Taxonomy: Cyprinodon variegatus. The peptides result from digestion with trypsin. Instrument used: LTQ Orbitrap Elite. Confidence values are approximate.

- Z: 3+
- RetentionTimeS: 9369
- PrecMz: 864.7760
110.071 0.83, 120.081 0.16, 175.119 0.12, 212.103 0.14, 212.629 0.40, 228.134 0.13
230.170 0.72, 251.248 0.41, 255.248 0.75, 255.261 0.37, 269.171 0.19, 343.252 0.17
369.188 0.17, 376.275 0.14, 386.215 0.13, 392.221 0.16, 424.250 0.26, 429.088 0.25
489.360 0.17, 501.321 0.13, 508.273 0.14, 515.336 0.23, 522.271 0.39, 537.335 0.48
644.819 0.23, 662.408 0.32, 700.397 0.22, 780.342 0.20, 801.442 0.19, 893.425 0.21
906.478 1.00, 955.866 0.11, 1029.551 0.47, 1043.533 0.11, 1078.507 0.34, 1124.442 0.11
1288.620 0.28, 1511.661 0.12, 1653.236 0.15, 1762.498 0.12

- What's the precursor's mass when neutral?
  The neutral mass is 2591.306 Da, from (m/z − 1.00728) × 3.

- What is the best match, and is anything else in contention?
  [TMT6plex]-H[Carbamidomethyl]LYTLDSGDIINALC[Carbamidomethyl]FSPNR (90%)

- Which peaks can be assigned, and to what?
  imm(H) (110.07) | cleaved tag (230.17) | b(2) (537.34) | b(6) (1029.55) | b(1)++ (212.63) | y(9) (1078.51) | b(9) (1288.62) | b(1) (424.25) | b(9)++ (644.82) | b(3) (700.40) | y(7) (893.43) | y(6) (780.34) | b(2)++ (269.17) | b(4) (801.44) | y(3)-NH3 (369.19) | imm(F) (120.08) | b(4)-H2O++ (392.22) | int PN (212.10) | y(3) (386.22) | int IN (228.13) | y(1) (175.12)

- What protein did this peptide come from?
  Small ribosomal subunit protein RACK1 (A0A3Q2DCN2), residues 226 to 245.

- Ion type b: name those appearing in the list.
  b1, b2, b3, b4, b6 and b9.

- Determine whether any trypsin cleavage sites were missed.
  Missed sites: 0.